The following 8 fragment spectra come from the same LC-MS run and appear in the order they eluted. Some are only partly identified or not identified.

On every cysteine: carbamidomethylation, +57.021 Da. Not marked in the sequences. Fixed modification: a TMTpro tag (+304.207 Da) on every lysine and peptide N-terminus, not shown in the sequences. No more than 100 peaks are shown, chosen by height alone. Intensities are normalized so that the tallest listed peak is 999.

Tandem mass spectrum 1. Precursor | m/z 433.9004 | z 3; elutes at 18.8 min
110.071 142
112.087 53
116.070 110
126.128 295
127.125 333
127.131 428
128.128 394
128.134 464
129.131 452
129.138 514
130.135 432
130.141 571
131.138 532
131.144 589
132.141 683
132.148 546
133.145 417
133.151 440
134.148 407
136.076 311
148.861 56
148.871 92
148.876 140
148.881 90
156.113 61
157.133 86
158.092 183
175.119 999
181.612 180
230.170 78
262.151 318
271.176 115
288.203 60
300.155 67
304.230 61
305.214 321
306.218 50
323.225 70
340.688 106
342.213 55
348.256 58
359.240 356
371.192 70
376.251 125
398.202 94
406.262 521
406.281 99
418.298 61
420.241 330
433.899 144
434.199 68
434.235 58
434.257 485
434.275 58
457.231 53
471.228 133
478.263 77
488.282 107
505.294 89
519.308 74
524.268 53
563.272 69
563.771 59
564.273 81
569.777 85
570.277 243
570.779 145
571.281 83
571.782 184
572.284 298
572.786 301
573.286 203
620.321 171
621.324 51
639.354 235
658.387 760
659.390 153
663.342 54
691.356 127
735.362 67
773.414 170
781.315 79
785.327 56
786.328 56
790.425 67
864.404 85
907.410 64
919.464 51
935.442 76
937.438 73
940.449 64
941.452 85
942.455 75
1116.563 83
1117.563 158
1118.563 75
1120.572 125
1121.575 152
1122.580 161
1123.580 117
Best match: AEDAVEAIR, carrying a sodium ion in place of a proton (+21.982 Da) at an undetermined site
Chance of being right: 0.90
Neutral mass: 1298.679 Da
Labelled peaks: 175.119 is y1 +R, 288.203 is y2 +I, 359.240 is y3 +A, 340.688 is y6^2 +AVE[+21.9819], 398.202 is y7^2 +D, 376.251 is b1 +A, 505.294 is b2 +E, 620.321 is b3 +D, 691.356 is b4 +A, 790.425 is b5 +V, 941.452 is b6 +E[+21.9819], 158.092 is y1-NH3, 271.176 is y2-NH3, 342.213 is y3-NH3, 663.342 is y6-NH3, 907.410 is y8-NH3, 348.256 is a1, 433.899 is prec^3, 112.087 is immonium R-NH3, 305.214 is whole tag, 126.128 is reporter, 127.125 is reporter, 127.131 is reporter, 128.128 is reporter, 128.134 is reporter, 129.131 is reporter, 129.138 is reporter, 130.135 is reporter, 130.141 is reporter, 131.138 is reporter, 131.144 is reporter, 132.141 is reporter, 132.148 is reporter, 133.145 is reporter, 133.151 is reporter, 134.148 is reporter, 306.218 is whole tag 13C, 434.235 is prec^3 13C, 621.324 is b3 13C, 942.455 is b6 13C

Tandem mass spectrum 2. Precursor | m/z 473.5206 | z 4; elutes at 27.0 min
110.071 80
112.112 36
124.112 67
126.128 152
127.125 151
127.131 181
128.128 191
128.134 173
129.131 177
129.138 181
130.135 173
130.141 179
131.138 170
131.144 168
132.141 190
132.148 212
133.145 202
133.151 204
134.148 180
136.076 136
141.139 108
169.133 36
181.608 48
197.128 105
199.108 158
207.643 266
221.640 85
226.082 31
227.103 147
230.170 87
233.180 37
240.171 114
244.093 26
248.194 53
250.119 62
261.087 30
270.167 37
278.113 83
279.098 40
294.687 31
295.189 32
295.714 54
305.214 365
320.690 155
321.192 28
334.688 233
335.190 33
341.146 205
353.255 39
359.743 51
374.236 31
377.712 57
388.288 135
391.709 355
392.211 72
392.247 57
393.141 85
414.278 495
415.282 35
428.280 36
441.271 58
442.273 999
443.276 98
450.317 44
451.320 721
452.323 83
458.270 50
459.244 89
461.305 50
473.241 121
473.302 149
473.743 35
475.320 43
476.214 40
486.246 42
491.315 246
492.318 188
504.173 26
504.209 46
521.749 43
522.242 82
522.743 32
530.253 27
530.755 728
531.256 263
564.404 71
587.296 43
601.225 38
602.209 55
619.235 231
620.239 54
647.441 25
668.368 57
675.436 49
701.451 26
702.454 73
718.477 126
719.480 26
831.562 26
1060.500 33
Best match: HPENYDLAT[-18.0106]LK
Chance of being right: 0.90
Calculated monoisotopic mass: 1890.0496 Da
Precursor mass error: +1.9 ppm
Neutral mass: 1890.053 Da
Order not shown by the fragments: Y5-D6
Labelled peaks: 451.320 is y1 +K, 564.404 is y2 +L, 647.441 is y3 +T[-18.0106], 718.477 is y4 +A, 359.743 is y4^2, 831.562 is y5 +L, 442.273 is b1 +H, 221.640 is b1^2, 270.167 is b2^2 +P, 668.368 is b3 +E, 334.688 is b3^2, 391.709 is b4^2 +N, 1060.500 is b6 +YD, 530.755 is b6^2, 587.296 is b7^2 +L, 701.451 is y4-NH3, 521.749 is b6-H2O^2, 522.242 is b6-NH3^2, 414.278 is a1, 169.133 is internal-T[-18.0106]L-CO, 197.128 is internal-T[-18.0106]L, 199.108 is internal-PE-CO, 226.082 is internal-EN-H2O, 227.103 is internal-PE, 244.093 is internal-EN, 250.119 is internal-NY-CO, 278.113 is internal-NY, 279.098 is internal-YD, 341.146 is internal-PEN, 393.141 is internal-NYD, 504.209 is internal-PENY, 619.235 is internal-PENYD, 110.071 is immonium H, 136.076 is immonium Y, 305.214 is whole tag, 126.128 is reporter, 127.125 is reporter, 127.131 is reporter, 128.128 is reporter, 128.134 is reporter, 129.131 is reporter, 129.138 is reporter, 130.135 is reporter, 130.141 is reporter, 131.138 is reporter, 131.144 is reporter, 132.141 is reporter, 132.148 is reporter, 133.145 is reporter, 133.151 is reporter, 134.148 is reporter, 335.190 is b3^2 13C, 392.211 is b4^2 13C, 415.282 is a1 13C, 443.276 is b1 13C, 452.323 is y1 13C, 522.743 is b6-NH3^2 13C, 531.256 is b6^2 13C, 620.239 is internal-PENYD 13C, 719.480 is y4 13C

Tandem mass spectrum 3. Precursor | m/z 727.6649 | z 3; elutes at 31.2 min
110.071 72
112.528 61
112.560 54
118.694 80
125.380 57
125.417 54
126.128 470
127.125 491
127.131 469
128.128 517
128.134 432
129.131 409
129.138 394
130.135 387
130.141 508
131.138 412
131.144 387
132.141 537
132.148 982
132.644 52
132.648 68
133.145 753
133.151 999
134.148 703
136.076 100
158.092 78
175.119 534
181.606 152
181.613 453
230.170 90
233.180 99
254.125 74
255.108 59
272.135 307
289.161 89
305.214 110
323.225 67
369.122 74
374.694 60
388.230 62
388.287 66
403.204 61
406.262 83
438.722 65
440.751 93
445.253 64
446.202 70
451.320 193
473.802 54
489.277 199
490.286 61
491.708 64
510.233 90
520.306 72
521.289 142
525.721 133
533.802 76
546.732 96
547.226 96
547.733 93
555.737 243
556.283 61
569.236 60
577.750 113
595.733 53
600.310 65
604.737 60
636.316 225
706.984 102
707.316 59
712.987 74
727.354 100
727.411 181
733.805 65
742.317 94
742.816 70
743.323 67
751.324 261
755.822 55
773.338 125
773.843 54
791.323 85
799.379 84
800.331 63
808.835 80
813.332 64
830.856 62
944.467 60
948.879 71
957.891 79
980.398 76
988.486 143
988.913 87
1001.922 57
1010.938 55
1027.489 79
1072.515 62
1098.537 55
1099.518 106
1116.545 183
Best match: TDDYLDQPCLETVNR + a calcium ion in place of two protons (+37.947 Da) (site open)
Chance of being right: 0.90
Neutral mass: 2179.973 Da
Labelled peaks: 175.119 is y1 +R, 289.161 is y2 +N, 388.230 is y3 +V, 489.277 is y4 +T, 988.486 is y8, 1116.545 is y9 +Q, 773.338 is y12^2 +YLD[+37.9469], 830.856 is y13^2 +D, 406.262 is b1 +T, 521.289 is b2 +D, 636.316 is b3 +D, 799.379 is b4 +Y, 158.092 is y1-NH3, 272.135 is y2-NH3, 600.310 is y5-H2O, 1098.537 is y9-H2O, 1099.518 is y9-NH3, 136.076 is immonium Y, 305.214 is whole tag, 126.128 is reporter, 127.125 is reporter, 127.131 is reporter, 128.128 is reporter, 128.134 is reporter, 129.131 is reporter, 129.138 is reporter, 130.135 is reporter, 130.141 is reporter, 131.138 is reporter, 131.144 is reporter, 132.141 is reporter, 132.148 is reporter, 133.145 is reporter, 133.151 is reporter, 134.148 is reporter, 773.843 is y12^2 13C

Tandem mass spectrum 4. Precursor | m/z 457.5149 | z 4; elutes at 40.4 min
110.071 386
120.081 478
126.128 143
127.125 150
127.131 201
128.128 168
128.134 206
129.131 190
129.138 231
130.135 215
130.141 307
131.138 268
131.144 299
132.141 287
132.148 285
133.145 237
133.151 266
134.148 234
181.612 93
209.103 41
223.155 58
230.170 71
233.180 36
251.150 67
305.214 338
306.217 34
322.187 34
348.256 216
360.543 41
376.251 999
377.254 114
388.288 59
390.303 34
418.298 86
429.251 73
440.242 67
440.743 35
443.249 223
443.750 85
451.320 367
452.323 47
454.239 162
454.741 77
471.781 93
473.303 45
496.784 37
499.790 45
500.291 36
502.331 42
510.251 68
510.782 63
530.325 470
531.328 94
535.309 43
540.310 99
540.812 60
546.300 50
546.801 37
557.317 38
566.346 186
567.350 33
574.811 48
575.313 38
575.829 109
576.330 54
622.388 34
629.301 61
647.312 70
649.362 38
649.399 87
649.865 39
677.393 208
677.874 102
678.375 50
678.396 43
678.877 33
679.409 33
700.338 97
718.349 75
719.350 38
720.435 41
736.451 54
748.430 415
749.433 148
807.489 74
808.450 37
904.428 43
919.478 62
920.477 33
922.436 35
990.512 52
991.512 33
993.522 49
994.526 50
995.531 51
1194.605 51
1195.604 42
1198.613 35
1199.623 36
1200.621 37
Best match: none found
Neutral mass: 1826.030 Da

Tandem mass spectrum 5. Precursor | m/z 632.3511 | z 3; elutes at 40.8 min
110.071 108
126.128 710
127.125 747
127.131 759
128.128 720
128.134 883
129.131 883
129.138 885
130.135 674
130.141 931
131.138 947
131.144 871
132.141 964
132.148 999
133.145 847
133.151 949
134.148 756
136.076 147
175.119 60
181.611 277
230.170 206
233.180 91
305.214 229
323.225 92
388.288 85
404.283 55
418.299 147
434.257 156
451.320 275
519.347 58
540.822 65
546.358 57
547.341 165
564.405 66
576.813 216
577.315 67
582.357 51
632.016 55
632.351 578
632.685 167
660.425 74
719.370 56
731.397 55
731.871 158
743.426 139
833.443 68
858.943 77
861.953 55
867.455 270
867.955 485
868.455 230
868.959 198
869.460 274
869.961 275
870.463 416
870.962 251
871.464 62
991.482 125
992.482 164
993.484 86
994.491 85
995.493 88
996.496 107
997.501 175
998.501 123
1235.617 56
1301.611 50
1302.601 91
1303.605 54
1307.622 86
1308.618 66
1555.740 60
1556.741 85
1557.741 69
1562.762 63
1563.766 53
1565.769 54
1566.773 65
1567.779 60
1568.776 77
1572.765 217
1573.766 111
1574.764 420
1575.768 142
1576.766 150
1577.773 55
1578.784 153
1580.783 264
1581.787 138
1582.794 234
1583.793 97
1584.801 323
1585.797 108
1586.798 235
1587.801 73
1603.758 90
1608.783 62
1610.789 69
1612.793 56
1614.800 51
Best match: ELLGQGIDYEK with a sodium ion in place of a proton (+21.982 Da); the site is not settled
Chance of being right: 0.40
Neutral mass: 1894.031 Da
Labelled peaks: 451.320 is y1 +K, 743.426 is y3 +YE, 1235.617 is y8, 731.397 is y10^2 +LL, 434.257 is b1 +E, 547.341 is b2 +L, 660.425 is b3 +L, 519.347 is a2, 632.351 is prec^3, 136.076 is immonium Y, 305.214 is whole tag, 126.128 is reporter, 127.125 is reporter, 127.131 is reporter, 128.128 is reporter, 128.134 is reporter, 129.131 is reporter, 129.138 is reporter, 130.135 is reporter, 130.141 is reporter, 131.138 is reporter, 131.144 is reporter, 132.141 is reporter, 132.148 is reporter, 133.145 is reporter, 133.151 is reporter, 134.148 is reporter, 632.685 is prec^3 13C

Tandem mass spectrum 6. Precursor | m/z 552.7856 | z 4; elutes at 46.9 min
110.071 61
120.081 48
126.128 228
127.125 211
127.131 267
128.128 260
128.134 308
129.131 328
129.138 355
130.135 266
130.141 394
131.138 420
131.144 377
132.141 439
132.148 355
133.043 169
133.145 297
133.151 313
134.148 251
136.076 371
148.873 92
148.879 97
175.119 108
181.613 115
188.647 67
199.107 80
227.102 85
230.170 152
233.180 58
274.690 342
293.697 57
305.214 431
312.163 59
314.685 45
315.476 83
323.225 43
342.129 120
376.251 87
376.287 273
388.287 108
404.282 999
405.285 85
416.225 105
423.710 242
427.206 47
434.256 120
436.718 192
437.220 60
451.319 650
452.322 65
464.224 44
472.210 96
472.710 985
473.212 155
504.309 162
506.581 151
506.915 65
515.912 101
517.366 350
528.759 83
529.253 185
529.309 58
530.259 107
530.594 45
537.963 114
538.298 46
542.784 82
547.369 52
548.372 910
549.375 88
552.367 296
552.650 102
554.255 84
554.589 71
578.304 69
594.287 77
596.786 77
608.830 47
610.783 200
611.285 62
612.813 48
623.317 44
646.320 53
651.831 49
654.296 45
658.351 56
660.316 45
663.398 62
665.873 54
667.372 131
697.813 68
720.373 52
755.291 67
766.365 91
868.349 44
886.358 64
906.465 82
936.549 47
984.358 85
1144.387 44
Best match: unknown
Neutral mass: 2207.113 Da

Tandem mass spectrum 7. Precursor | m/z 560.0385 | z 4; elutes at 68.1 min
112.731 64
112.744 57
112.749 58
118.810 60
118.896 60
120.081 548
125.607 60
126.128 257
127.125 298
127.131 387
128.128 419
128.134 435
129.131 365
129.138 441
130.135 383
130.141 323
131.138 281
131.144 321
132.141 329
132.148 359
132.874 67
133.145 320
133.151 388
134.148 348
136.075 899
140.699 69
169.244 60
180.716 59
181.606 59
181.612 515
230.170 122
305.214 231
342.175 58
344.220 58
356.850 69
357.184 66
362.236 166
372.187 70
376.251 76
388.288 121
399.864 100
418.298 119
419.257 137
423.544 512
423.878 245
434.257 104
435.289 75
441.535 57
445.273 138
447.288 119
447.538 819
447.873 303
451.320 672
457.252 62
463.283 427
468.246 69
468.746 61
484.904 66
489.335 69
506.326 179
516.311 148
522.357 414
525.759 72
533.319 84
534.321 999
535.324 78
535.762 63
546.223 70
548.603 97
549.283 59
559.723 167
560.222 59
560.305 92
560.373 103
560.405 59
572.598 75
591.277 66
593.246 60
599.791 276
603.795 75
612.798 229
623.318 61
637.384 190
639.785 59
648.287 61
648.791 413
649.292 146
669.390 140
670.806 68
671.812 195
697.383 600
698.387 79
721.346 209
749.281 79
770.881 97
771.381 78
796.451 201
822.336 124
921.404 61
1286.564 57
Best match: GTAYVVYEDIFDAK + a calcium ion in place of two protons (+37.947 Da) (site open)
Chance of being right: 0.90
Neutral mass: 2236.125 Da
Labelled peaks: 451.320 is y1 +K, 522.357 is y2 +A, 468.246 is y5^2 +IFD[+37.9469], 525.759 is y6^2 +D, 671.812 is y8^2 +YE, 721.346 is y9^2 +V, 770.881 is y10^2 +V, 362.236 is b1 +G, 463.283 is b2 +T, 534.321 is b3 +A, 697.383 is b4 +Y, 796.451 is b5 +V, 445.273 is b2-H2O, 516.311 is b3-H2O, 435.289 is a2, 506.326 is a3, 669.390 is a4, 120.081 is immonium F, 136.075 is immonium Y, 305.214 is whole tag, 126.128 is reporter, 127.125 is reporter, 127.131 is reporter, 128.128 is reporter, 128.134 is reporter, 129.131 is reporter, 129.138 is reporter, 130.135 is reporter, 130.141 is reporter, 131.138 is reporter, 131.144 is reporter, 132.141 is reporter, 132.148 is reporter, 133.145 is reporter, 133.151 is reporter, 134.148 is reporter, 468.746 is y5^2 13C, 535.324 is b3 13C, 698.387 is b4 13C, 771.381 is y10^2 13C

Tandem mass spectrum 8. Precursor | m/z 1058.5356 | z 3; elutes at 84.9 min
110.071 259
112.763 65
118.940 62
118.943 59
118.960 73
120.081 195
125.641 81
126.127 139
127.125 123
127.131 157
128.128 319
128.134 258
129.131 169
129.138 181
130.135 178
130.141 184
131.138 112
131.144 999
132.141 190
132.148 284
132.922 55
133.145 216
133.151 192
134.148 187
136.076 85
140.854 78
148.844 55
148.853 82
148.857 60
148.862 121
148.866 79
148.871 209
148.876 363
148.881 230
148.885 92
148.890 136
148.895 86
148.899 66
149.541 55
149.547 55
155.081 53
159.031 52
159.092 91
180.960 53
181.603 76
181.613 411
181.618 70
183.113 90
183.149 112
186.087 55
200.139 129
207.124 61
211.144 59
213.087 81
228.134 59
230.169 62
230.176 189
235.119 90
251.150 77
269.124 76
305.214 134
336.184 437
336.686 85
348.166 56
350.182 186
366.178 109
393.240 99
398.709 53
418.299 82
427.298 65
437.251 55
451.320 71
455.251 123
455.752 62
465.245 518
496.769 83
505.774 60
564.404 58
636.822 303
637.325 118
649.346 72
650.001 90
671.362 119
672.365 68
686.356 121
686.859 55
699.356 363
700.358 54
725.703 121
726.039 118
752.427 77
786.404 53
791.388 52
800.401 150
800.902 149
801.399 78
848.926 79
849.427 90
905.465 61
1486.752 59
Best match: CPHPLTFDVNNPLHLDYVMAAANLF
Chance of being right: 0.90
Calculated monoisotopic mass: 3172.5799 Da
Precursor mass error: +1.6 ppm
Neutral mass: 3172.585 Da
Cleavage: one end was not made by the enzyme
Order not shown by the fragments: P2-H3, F7-D8, H14-F25
Labelled peaks: 465.245 is b1 +C, 699.356 is b3 +PH, 350.182 is b3^2, 398.709 is b4^2 +P, 455.251 is b5^2 +L, 505.774 is b6^2 +T, 636.822 is b8^2 +FD, 686.356 is b9^2 +V, 800.401 is b11^2 +NN, 848.926 is b12^2 +P, 905.465 is b13^2 +L, 496.769 is b6-H2O^2, 791.388 is b11-H2O^2, 437.251 is a1, 671.362 is a3, 366.178 is internal-HLD, 110.071 is immonium H, 120.081 is immonium F, 136.076 is immonium Y, 305.214 is whole tag, 126.127 is reporter, 127.125 is reporter, 127.131 is reporter, 128.128 is reporter, 128.134 is reporter, 129.131 is reporter, 129.138 is reporter, 130.135 is reporter, 130.141 is reporter, 131.138 is reporter, 131.144 is reporter, 132.141 is reporter, 132.148 is reporter, 133.145 is reporter, 133.151 is reporter, 134.148 is reporter, 455.752 is b5^2 13C, 637.325 is b8^2 13C, 672.365 is a3 13C, 686.859 is b9^2 13C, 700.358 is b3 13C, 800.902 is b11^2 13C, 801.399 is b11^2 13C2, 849.427 is b12^2 13C

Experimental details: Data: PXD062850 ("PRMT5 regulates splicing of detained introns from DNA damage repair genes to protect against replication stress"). Sample origin: Homo sapiens. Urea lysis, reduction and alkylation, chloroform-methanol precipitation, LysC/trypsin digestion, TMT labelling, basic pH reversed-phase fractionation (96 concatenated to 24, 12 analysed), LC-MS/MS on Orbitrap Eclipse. Sample conditions: material: Merkel cell carcinoma cells. Protease: trypsin. MS2 spectra: HCD, acquired on Orbitrap Eclipse.